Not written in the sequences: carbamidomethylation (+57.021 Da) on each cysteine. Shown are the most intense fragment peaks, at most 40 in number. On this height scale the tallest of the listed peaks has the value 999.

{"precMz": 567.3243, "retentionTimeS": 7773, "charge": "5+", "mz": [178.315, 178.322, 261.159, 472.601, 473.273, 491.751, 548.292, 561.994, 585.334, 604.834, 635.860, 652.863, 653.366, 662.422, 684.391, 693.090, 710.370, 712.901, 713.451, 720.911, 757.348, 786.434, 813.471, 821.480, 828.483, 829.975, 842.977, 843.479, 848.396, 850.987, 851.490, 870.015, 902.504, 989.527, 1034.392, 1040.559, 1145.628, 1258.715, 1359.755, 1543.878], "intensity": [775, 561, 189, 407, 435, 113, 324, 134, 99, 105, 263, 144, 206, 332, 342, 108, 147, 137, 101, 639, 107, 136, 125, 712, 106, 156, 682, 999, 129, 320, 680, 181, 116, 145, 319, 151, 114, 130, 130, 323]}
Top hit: SHLGTDEKPLLIIPGMVASVDIITGKK (low); else SHLGTDEKPLIIIPGMVASVDIITGKK (low)
Precursor neutral mass: 2831.585 Da
Fragment matches, taking the likeliest candidate:
472.601: y14+++
473.273: b13+++
491.751: c9++
548.292: c10++
604.834: c11++
652.863: b12++
653.366: b12++ M+1
693.090: z20+++
757.348: c7
786.434: b15++
813.471: z16++
821.480: y16++
870.015: z17++

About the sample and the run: Sample conditions: organism: Homo sapiens; method: Orbitrap Fusion Lumos, trypsin digest, EThcD. Enzymatic digestion was performed using trypsin. The method of fragmentation was EThcD.